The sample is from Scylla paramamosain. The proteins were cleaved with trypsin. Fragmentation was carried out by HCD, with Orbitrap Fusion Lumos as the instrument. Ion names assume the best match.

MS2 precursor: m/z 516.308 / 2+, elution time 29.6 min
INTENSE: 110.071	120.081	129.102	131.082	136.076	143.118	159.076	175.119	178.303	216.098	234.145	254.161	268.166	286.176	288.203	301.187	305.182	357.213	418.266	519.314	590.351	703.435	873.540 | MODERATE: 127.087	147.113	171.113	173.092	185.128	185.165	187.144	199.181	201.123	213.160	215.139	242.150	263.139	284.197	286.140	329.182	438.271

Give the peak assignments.
y1 +K 147.113, y2 +S 234.145, y3 +A 305.182, y4 +I 418.266, y5 +T 519.314, y6 +A 590.351, y7 +I 703.435, y9 +GL 873.540, b2 +SA 159.076, b3 +G 216.098, b4 +L 329.182, y1-H2O 129.102, a2 131.082, a4 301.187, internal GL-CO 143.118, internal GL 171.113, internal AT 173.092, internal IA 185.128, internal TI-CO 187.144, internal TI 215.139, internal AGL 242.150, internal IAT-H2O 268.166, internal GLI 284.197, internal IAT 286.176, internal ATIA 357.213

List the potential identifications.
SAGLIATIASK
Estimated probability: 0.99
Not ruled out: none in contention

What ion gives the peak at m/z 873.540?
That's y9 at m/z 873.540, in other words the last 9 residues (GLIATIASK), charge 1+.

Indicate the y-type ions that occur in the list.
y1, y2, y3, y4, y5, y6, y7 and y9.

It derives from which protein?
Uncharacterized protein (O3P69_009997, A0AAW0SNL7), residues 779 to 789.

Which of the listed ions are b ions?
b2, b3 and b4.